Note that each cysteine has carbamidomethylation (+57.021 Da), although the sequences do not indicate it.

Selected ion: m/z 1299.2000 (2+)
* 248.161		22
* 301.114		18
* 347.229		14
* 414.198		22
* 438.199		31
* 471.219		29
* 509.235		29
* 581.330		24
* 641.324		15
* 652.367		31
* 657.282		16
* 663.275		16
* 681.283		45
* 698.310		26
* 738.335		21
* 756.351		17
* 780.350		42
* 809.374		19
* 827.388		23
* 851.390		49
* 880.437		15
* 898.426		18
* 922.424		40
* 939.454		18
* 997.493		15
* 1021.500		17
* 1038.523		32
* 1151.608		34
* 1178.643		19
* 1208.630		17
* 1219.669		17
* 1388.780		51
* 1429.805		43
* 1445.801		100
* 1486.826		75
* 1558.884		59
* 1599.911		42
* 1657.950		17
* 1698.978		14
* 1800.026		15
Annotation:
ion	m/z
y2 +TK	248.161
y3 +V	347.229
y5 +SF	581.330
y6 +A	652.367
y11	1178.643
y13 +PL	1388.780
y14 +G	1445.801
y15 +L	1558.884
y16 +V	1657.950
y18 +AA	1800.026
b5-H2O	438.199
b6-H2O	509.235
b8-H2O	681.283
b9-H2O	780.350
b10-H2O	851.390
b11-H2O	922.424
b12-H2O	1021.500
internal GAGD	301.114
Sequence: (+42.01)-ADGLGAGDVAAVLGPLGLQEVASFVTK
Certainty: 90%
Molecular formula: C116H189N29O38
Precursor mass error: +4.1 ppm
Share of listed intensity explained: 53%
Cleavages seen: 10 of 26
From protein: Thiamine-triphosphatase (THTPA, Q9BU02)
Organism: Homo sapiens
Neutral mass: 2596.385 Da

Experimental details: Taxon: Homo sapiens. Digestion protease: trypsin. The peptide ions were fragmented by HCD.